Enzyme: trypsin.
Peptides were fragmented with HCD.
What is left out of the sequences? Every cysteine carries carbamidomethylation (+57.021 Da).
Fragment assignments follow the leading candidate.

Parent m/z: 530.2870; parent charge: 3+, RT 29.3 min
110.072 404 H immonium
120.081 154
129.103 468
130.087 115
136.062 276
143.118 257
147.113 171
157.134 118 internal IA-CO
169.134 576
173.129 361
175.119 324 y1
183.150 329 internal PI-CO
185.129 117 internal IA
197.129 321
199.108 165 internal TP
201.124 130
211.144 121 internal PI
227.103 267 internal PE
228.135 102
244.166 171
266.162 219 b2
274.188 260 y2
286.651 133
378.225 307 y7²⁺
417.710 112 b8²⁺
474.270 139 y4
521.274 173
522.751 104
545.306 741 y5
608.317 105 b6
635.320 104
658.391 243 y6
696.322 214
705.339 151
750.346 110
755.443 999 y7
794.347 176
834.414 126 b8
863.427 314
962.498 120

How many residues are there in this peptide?
Residues: 15.

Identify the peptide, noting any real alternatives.
1. HKPGSTPEPIAAEVR: near certain